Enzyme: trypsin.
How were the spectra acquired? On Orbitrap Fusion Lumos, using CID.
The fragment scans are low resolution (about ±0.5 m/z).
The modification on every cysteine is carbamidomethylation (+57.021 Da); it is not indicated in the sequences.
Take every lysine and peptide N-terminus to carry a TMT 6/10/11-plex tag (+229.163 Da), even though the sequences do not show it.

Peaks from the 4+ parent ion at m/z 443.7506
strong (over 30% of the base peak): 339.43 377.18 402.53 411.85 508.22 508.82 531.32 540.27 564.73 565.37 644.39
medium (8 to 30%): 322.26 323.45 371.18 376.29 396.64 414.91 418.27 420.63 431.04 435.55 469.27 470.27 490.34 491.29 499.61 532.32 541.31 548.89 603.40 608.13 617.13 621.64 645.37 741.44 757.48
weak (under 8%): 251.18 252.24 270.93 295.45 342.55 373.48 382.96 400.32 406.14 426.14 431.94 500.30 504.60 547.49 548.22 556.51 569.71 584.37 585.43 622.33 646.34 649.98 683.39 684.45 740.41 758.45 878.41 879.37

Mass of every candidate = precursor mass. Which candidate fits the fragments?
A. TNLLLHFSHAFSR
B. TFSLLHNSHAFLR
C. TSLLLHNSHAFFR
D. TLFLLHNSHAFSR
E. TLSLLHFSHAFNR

TSLLLHNSHAFFR, candidate C. b and y ions with a match: 5 for A, 6 for B, 21 for C, 3 for D and 11 for E.

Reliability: 99%
Fragment matches: 322.26 (y2 +FR), 469.27 (y3 +F), 540.27 (y4 +A), 878.41 (y7 +NSH), 508.22 (y8 2+ +H), 564.73 (y9 2+ +L), 377.18 (y9 3+), 621.64 (y10 2+ +L), 418.27 (b2 +TS), 531.32 (b3 +L), 644.39 (b4 +L), 757.48 (b5 +L), 617.13 (b9 2+), 411.85 (b9 3+), 435.55 (b10 3+ +A), 400.32 (b2-H2O), 339.43 (y8 3+ or y5 2+), 532.32 (b3 isotope)